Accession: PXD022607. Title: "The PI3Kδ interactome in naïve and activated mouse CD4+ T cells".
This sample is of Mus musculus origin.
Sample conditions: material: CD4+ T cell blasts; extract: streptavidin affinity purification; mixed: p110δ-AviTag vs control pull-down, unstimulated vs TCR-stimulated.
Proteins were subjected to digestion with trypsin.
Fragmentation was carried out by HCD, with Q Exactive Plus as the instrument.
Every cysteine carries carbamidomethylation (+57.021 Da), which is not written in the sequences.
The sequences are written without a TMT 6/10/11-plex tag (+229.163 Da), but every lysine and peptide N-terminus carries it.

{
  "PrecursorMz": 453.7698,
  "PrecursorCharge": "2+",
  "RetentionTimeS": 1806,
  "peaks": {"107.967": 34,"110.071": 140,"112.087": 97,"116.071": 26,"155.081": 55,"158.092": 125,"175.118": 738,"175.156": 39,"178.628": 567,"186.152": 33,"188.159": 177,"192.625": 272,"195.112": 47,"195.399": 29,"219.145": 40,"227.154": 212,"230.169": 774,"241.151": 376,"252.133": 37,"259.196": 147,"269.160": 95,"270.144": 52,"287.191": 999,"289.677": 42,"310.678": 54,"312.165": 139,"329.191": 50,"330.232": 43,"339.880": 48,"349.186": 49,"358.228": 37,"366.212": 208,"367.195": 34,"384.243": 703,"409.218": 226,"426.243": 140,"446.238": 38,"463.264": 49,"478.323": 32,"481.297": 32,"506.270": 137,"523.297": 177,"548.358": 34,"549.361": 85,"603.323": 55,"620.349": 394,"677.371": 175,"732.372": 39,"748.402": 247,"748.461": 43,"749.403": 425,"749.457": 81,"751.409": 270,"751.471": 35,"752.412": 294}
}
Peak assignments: b1 at 287.19, cleaved tag at 230.17, y1 at 175.12, b2 at 384.24, y6 at 620.35, y4-NH3 at 409.22, y5 at 523.30, a1 at 259.20, y4 at 426.24, y3-NH3 at 312.17, y5-NH3 at 506.27, y1-NH3 at 158.09, immonium R-NH3 at 112.09, PG internal at 155.08, y6-NH3 at 603.32, y6++ at 310.68, y3 at 329.19, PPPG internal at 349.19, PP internal at 195.11, PPPPG internal at 446.24, PPG internal at 252.13, b3 at 481.30
Top candidate: GPPPPGR, high
Modified residues: only the fixed ones | Formula: C38[13C]4H68N11[15N]O10 | Calculated monoisotopic mass: 905.5286 Da | Precursor error: -3.9 ppm | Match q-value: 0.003 | Taxon: Mus musculus